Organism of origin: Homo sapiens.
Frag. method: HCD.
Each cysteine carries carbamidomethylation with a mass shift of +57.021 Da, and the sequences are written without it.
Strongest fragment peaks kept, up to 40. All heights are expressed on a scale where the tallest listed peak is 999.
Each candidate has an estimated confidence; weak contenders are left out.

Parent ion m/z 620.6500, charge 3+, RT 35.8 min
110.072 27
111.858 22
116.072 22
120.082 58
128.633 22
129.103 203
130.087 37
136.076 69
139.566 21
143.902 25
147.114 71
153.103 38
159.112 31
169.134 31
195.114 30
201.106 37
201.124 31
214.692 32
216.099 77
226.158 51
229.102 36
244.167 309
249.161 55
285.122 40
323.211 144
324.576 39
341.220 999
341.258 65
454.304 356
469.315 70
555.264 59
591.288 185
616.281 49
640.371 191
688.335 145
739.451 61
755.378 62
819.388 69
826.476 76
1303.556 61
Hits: {"KM(ox)LSDPMSQSVADLPPK": 0.99}
Modified residues: oxidation on M2
Theoretical neutral mass: 1858.9169 Da
Mass error: +6.1 ppm
Matched intensity: 79%
Measured neutral mass: 1858.928 Da
Stretches of unproven order: K1-L3, S4-D5, S8-Q9, A12-D13
What each peak is: 129.103: y1-H2O | 130.087: y1-NH3 | 147.114: y1 | 195.114: b3²⁺ | 201.106: internal PM-CO | 201.124: internal LS | 216.099: internal SQ | 226.158: y2-H2O | 229.102: internal PM | 244.167: y2 | 323.211: y3-H2O | 341.220: y3 | 454.304: y4 | 591.288: b5 | 640.371: y6 | 688.335: b6 | 739.451: y7 | 755.378: b7-CH4SO | 819.388: b7 | 826.476: y8